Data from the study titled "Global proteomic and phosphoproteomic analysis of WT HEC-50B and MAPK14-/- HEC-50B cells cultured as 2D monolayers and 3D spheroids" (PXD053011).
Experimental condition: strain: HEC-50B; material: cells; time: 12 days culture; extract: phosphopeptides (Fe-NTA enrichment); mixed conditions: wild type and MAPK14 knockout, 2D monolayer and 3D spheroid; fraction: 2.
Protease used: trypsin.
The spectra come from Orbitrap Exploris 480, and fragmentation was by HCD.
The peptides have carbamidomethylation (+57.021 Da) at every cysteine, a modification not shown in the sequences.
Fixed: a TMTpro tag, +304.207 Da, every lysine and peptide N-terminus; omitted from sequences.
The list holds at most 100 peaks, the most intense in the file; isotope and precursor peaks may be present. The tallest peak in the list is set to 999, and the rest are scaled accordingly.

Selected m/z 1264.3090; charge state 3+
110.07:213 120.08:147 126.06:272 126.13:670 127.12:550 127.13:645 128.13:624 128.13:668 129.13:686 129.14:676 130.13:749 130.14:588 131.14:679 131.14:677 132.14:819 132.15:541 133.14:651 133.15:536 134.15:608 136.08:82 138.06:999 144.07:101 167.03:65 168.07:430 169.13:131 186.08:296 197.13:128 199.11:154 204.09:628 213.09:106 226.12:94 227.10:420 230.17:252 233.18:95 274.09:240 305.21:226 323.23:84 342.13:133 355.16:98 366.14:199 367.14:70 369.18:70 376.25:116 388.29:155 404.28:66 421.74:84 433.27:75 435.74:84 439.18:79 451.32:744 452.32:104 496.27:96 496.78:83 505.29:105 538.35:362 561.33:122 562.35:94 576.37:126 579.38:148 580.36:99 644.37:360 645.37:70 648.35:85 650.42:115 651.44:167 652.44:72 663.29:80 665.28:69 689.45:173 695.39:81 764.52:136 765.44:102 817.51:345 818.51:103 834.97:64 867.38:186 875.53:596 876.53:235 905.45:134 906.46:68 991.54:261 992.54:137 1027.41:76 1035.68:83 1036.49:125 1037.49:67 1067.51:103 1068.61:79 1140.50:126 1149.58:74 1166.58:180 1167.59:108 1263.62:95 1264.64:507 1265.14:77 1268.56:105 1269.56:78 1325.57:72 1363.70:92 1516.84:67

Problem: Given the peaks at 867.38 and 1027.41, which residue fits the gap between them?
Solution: With a residue mass of 160.03, cysteine (C) with carbamidomethylation matches the gap of 160.03.

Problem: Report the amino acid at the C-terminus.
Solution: It is lysine (K).

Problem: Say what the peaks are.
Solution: reporter (132.14), reporter (130.13), y1 (451.32), reporter (129.13), reporter (131.14), reporter (131.14), reporter (129.14), reporter (126.13), reporter (128.13), reporter (133.14), reporter (127.13), reporter (128.13), reporter (134.15), reporter (130.14), reporter (127.12), reporter (132.15), reporter (133.15), y2 (538.35), intact tag (305.21), Imm-H (110.07), b5 (867.38), y3 (651.44), Imm-F (120.08), y4 (764.52), b7 (1140.50), b1 (376.25), b2 (505.29), b8 (1268.56), y1 13C (452.32), b16-H2O++ (1067.51), y7 (1035.68), b8 13C (1269.56), b6 (1027.41), b9 (1325.57), y3 13C (652.44)

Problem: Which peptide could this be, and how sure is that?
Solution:
#1 AESCDCLQGFQLTHSLGGGTGSGMGTLLISK [high]
#2 AESCDCLQGFQLTHSLGGGTGSGMGTLLLSK [very low]
The sequence fits with Ile and with Leu.